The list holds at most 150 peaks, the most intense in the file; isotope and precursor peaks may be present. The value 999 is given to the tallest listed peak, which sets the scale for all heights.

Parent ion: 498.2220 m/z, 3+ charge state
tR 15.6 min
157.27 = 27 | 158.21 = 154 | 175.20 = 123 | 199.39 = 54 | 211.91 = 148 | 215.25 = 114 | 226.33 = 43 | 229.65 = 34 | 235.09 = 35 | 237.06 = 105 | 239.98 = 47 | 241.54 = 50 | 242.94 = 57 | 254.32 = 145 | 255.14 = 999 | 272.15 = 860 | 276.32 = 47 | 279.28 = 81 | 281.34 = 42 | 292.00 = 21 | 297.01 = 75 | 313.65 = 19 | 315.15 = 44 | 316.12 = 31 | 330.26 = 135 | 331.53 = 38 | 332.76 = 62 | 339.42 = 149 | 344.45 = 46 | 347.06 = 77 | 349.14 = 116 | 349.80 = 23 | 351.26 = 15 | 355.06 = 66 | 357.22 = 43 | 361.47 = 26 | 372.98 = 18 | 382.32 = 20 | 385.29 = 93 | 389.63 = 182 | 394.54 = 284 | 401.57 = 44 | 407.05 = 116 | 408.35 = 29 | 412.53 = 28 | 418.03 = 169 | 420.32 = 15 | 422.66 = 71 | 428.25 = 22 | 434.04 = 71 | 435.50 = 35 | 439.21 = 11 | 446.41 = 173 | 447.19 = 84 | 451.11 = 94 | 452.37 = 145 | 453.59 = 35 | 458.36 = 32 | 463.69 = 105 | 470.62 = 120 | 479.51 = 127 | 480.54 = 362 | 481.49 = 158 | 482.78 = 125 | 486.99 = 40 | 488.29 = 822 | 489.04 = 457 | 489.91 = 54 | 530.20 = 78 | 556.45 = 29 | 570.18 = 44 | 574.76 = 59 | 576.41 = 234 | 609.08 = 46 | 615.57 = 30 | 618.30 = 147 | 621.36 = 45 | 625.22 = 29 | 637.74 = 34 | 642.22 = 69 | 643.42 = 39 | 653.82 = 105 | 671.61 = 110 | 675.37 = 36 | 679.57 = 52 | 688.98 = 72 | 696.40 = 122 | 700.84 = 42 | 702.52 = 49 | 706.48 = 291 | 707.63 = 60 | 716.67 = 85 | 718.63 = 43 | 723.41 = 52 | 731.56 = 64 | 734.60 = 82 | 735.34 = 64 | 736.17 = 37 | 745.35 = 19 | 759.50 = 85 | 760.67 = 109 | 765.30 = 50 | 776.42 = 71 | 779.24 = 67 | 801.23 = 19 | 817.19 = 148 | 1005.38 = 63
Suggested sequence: VSC[Carbamidomethyl]SPAGGAGC[Carbamidomethyl]ENVK
Estimated probability: 99%
Other candidates: none close
Mods: carbamidomethylation on C3 and carbamidomethylation on C11 | Chemical formula: C58H97N19O23S2 | Theoretical neutral mass: 1491.6446 Da | Intensity explained: 19% | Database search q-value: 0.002 | Protein's organism: Verticillium longisporum | Stretches of unproven order: V1-S2, P5-A6, G10-C11, E12-K15
Ions assigned: {"330.26": "b7 2+", "347.06": "b3", "385.29": "b9-H2O 2+", "389.63": "y7 2+", "394.54": "b9 2+", "418.03": "y8 2+", "434.04": "b4", "446.41": "y9 2+", "489.04": "y4", "489.91": "y4 iso1", "653.82": "y13 2+", "706.48": "y6", "707.63": "y6 iso1"}

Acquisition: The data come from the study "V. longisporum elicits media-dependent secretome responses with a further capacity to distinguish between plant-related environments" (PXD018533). The biological source of the sample is Verticillium longisporum. Recorded for this sample: strain: Vl43; material: culture supernatant (exoproteome); medium: simulated xylem medium; time: 4 days in test medium after 4 days pre-culture. The proteins were cleaved with trypsin. These are CID spectra acquired on LTQ Orbitrap Velos. Fragments were measured at unit resolution, so match them within 0.5 m/z.